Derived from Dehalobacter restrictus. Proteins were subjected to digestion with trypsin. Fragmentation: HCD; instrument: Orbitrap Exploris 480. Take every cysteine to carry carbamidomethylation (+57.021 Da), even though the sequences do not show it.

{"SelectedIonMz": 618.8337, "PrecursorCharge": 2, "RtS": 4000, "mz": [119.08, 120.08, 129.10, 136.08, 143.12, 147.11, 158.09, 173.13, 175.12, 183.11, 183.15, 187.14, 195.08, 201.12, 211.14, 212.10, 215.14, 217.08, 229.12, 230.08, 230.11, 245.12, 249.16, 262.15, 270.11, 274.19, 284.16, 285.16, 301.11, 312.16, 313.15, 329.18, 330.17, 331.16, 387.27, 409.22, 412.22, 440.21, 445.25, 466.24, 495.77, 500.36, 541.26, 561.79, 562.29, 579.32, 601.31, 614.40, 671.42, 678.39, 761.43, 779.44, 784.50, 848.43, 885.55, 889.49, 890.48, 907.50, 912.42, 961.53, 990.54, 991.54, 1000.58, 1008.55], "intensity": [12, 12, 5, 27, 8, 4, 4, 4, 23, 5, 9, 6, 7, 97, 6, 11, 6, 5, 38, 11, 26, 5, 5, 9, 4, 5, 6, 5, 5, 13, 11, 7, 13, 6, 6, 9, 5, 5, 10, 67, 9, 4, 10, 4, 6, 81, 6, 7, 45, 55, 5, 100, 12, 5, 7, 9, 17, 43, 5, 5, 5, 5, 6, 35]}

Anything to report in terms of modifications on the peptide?
None.

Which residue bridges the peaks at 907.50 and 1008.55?
They sit 101.05 apart, and that matches threonine (T) (residue mass 101.05).

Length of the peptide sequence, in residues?
It has 11 residues.

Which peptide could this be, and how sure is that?
DLTQTVLGFSR (confidence 99%)

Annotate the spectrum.
120.08 is imm(F), 158.09 is y1-NH3, 175.12 is y1, 187.14 is internal LT-CO, 201.12 is a2, 212.10 is internal TQ-H2O, 215.14 is internal LT, 229.12 is b2, 230.11 is internal TQ, 245.12 is y2-NH3, 262.15 is y2, 312.16 is b3-H2O, 313.15 is internal TQT-H2O, 329.18 is internal QTV, 330.17 is b3, 331.16 is internal TQT, 409.22 is y3, 440.21 is b4-H2O, 445.25 is y8-H2O^2+, 466.24 is y4, 495.77 is y9-H2O^2+, 541.26 is b5-H2O, 562.29 is y5-NH3, 579.32 is y5, 678.39 is y6, 761.43 is y7-H2O, 779.44 is y7, 889.49 is y8-H2O, 890.48 is y8-NH3, 907.50 is y8, 990.54 is y9-H2O, 991.54 is y9-H2O 13C, 1008.55 is y9

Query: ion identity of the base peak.
mz=779.44; ion=y7; description=the last 7 residues (TVLGFSR), charge 1+